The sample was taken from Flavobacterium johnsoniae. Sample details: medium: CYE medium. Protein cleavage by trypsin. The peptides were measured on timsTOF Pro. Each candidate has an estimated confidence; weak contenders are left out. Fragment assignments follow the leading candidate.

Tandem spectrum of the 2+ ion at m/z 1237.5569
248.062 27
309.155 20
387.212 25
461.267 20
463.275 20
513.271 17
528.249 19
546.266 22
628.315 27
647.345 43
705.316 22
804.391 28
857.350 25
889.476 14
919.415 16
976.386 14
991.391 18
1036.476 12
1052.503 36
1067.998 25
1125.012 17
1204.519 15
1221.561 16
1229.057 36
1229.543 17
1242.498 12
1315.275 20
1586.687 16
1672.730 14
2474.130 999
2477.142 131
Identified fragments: y4 461.27, y6 +GE 647.35, y9 +YQN 1052.50, b5 513.27, b7 +QY 804.39, b8 +D 919.42, b11 +NNG 1204.52, p-NH3^2+ 1229.06, p 2474.13
Potential peptides:
1. IDNAVQYDNNGFAYQNGEQVSK | fairly high
Modified residues: none
Error: -6.2 ppm
Intensity explained: 70%
Backbone bonds with an ion: 7 of 21
Protein match: Iron complex outermembrane recepter protein (SAMN05444388_10524, A0A1M5NJI6)
Position in protein: 615-636
Species: Flavobacterium johnsoniae